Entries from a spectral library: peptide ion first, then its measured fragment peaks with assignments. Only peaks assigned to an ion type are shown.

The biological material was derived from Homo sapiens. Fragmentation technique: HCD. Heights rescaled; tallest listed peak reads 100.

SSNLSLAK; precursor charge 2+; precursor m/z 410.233
129.10 34 y1-H2O
130.09 12 y1-NH3
147.08 63 a2
147.11 28 y1
157.06 11 b2-H2O
175.07 49 b2
200.14 22 y2-H2O
201.12 9 y2-NH3
202.08 6 internal-SN
218.15 45 y2
228.14 6 internal-NL
289.11 6 b3
331.23 29 y3
401.22 6 precursor-H2O^2
418.27 73 y4
531.35 42 y5
628.36 12 y6-NH3
645.39 100 y6
715.40 7 y7-NH3
732.42 25 y7
Posterior probability: 99%

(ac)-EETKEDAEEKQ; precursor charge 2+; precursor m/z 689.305
130.05 66 y1-NH3
144.07 34 a1
147.08 100 y1
201.09 13 internal-AE
230.15 29 internal-TK
231.10 20 internal-ET
258.14 27 y2-NH3
259.09 15 internal-EE
273.11 32 a2
275.17 90 y2
283.09 45 b2-H2O
301.10 33 b2
316.11 14 internal-EDA
384.14 12 b3-H2O
386.20 14 y3-H2O
404.21 32 y3
445.16 12 internal-EDAE
539.25 19 y9^2
604.30 20 y5
641.27 27 b5-H2O
680.30 27 precursor-H2O^2
702.30 21 y6-NH3
719.32 21 y6
756.31 22 b6-H2O
774.31 14 b6
827.34 26 b7-H2O
845.35 12 b7
848.36 38 y7
956.38 20 b8-H2O
974.39 15 b8
976.46 13 y8
1077.51 23 y9
1085.42 15 b9-H2O
1213.52 12 b10-H2O
Posterior probability: 99%

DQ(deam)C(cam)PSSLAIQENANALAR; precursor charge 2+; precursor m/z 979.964
133.04 44 Imm-C(cam)
157.10 3 internal-PS-CO
167.08 4 internal-PS-H2O
175.12 14 y1
185.09 6 internal-PS
217.08 10 a2
242.15 3 internal-IQ
245.08 19 b2
246.16 6 y2
254.11 13 internal-PSS-H2O
258.09 3 internal-C(cam)P
272.12 9 internal-PSS
272.16 3 internal-SLA
290.08 4 internal-Q(deam)C(cam)
327.11 4 internal-C(cam)PS-H2O
345.12 6 internal-C(cam)PS
359.24 7 y3
377.11 6 a3
385.21 5 internal-PSSL
387.10 4 b3-H2O
405.11 28 b3
430.28 7 y4
456.25 13 internal-PSSLA
544.32 6 y5
569.33 5 internal-PSSLAI
615.36 10 y6
729.40 31 y7
771.29 3 b7-H2O
777.91 4 y15^2
840.43 4 y8-H2O
842.34 5 b8-H2O
858.44 41 y8
860.34 5 b8
968.49 8 y9-H2O
969.47 15 y9-NH3
986.50 100 y9
1082.56 5 y10-NH3
1099.58 77 y10
1153.59 5 y11-NH3
1170.62 95 y11
1283.70 29 y12
1370.74 21 y13
1457.76 9 y14
1554.82 29 y15
Posterior probability: 99%

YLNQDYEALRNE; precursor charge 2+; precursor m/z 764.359
101.07 3 Imm-Q
102.06 5 Imm-E
136.08 100 Imm-Y
228.13 4 internal-LN
243.11 23 internal-NQ
244.09 9 y2-H2O
245.08 9 y2-NH3
249.16 82 a2
262.10 6 y2
277.16 29 b2
358.14 15 internal-NQD
391.20 10 b3
418.21 30 y3
531.29 22 y4
560.26 4 y9-H2O^2
602.33 33 y5
634.28 5 b5
731.37 38 y6
755.84 5 precursor-NH3^2
894.43 43 y7
1009.46 53 y8
1120.49 8 y9-NH3
1137.51 19 y9
1234.52 10 y10-NH3
1251.56 46 y10
Posterior probability: 99%

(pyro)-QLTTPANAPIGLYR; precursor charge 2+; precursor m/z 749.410
136.08 7 Imm-Y
141.10 6 internal-PA-CO
158.09 3 y1-NH3
169.10 11 internal-PA
175.12 17 y1
187.14 3 internal-LT-CO
197.13 9 a2
199.11 4 internal-TP
215.14 3 internal-LT
225.12 5 b2
268.17 4 internal-PIG
283.14 23 internal-PAN
298.18 4 a3
308.16 12 b3-H2O
326.17 8 b3
338.18 6 y2
354.18 13 internal-PANA
409.21 26 b4-H2O
451.27 4 y3
508.29 13 y4
527.79 4 y10-NH3^2
536.30 7 y10^2
621.37 3 y5
701.40 10 y6-NH3
718.42 78 y6
740.90 3 precursor-NH3^2
772.43 3 y7-NH3
780.39 8 b8
789.46 31 y7
903.50 38 y8
957.50 3 y9-NH3
974.54 21 y9
1054.57 11 y10-NH3
1071.59 100 y10
Posterior probability: 99%